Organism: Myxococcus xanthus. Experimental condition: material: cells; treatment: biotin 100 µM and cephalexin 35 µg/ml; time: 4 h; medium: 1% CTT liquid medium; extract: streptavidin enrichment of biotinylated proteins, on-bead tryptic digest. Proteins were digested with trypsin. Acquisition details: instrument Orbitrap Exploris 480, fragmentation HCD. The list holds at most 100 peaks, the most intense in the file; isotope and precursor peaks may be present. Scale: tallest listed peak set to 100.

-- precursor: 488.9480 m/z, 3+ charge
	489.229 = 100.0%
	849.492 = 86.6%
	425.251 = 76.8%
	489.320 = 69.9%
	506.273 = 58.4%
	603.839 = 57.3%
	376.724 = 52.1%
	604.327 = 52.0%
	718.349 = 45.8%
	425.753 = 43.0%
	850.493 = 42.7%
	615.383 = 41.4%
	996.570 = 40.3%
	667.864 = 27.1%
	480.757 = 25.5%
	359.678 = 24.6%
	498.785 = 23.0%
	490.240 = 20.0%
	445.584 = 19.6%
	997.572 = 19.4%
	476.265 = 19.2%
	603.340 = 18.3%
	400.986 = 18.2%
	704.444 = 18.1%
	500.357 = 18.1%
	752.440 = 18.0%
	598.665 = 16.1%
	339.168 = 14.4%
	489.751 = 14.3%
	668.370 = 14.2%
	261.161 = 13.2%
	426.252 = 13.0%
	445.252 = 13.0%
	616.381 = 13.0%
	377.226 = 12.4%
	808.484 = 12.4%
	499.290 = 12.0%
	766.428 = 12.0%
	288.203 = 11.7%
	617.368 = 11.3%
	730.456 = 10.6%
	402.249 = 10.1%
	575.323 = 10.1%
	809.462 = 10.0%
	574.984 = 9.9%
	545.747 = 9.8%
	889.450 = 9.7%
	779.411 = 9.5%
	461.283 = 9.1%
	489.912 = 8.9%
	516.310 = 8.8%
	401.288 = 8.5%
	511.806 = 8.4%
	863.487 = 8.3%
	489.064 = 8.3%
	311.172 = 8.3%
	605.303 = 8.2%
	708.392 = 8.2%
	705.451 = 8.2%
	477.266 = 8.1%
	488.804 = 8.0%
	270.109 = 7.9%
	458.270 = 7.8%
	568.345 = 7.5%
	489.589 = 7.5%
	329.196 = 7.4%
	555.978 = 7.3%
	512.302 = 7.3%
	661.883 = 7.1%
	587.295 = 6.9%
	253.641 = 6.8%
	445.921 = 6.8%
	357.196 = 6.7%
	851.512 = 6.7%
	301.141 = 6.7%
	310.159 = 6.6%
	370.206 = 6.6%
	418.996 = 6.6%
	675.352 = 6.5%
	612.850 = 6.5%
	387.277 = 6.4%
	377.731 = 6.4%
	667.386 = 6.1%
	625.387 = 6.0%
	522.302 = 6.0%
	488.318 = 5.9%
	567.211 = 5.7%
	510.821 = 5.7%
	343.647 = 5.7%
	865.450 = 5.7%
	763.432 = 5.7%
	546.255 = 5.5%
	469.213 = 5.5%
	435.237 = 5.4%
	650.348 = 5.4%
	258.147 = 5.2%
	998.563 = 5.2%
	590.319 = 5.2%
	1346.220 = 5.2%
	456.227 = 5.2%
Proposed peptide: LQQVFPHDVLLR
ID confidence: 0.99
Also possible: none in contention
PTMs: none
Chemical formula: C68H109N19O17
Calculated monoisotopic mass: 1463.8249 Da
Intensity explained: 40%
Cleavages seen: 8 of 11
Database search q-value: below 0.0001
From protein: Polyketide synthase (MXAN_3938, Q1D5F5)
Residues: 1371-1382
Protein's organism: Myxococcus xanthus
Marked peaks: 288.203 (y2) | 370.206 (b3) | 376.724 (y6²⁺) | 377.226 (y6²⁺ isotope) | 377.731 (y6²⁺ 2nd isotope) | 401.288 (y3) | 425.251 (y7²⁺) | 425.753 (y7²⁺ isotope) | 426.252 (y7²⁺ 2nd isotope) | 498.785 (y8²⁺) | 499.290 (y8²⁺ isotope) | 500.357 (y4) | 603.340 (y10-H2O²⁺) | 603.839 (y10-NH3²⁺) | 615.383 (y5) | 616.381 (y5 isotope) | 667.864 (y11-NH3²⁺) | 668.370 (y11-NH3²⁺ isotope) | 752.440 (y6) | 849.492 (y7) | 850.493 (y7 isotope) | 996.570 (y8) | 997.572 (y8 isotope)